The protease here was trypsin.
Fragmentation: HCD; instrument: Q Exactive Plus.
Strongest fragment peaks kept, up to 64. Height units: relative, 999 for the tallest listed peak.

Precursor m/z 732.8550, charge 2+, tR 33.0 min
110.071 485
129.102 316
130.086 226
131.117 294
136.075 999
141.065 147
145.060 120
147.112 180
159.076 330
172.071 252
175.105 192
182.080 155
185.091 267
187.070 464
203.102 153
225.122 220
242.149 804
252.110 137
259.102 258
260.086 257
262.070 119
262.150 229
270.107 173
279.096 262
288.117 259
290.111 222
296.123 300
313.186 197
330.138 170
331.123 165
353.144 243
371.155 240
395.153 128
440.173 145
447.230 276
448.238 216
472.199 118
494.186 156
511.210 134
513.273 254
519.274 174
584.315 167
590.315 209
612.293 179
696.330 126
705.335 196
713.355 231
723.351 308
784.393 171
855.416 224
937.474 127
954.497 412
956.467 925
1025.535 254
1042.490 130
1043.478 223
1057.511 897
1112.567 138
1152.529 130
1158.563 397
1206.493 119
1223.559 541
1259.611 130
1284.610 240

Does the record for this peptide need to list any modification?
Modifications to report: none.

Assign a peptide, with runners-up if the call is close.
IQAEKGNGGVASGNY
Match confidence: 0.99

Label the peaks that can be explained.
ion	m/z
y1	182.08
y2	296.12
y3	353.14
y4	440.17
y5	511.21
y12	1152.53
y13	1223.56
b2	242.15
b3	313.19
b10	954.50
b11	1025.54
b11^2+	513.27
b12	1112.57
y2-NH3	279.10
y5-NH3	494.19
b2-NH3	225.12
b10-NH3	937.47
int(SGN)	259.10
int(ASGN)	330.14
imm(Y)	136.08

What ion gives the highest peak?
That peak, m/z 136.075, is imm(Y): the immonium ion of tyrosine.

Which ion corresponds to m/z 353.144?
The ion y3 gives the peak at m/z 353.144; it corresponds to the last 3 residues (GNY), charge 1+.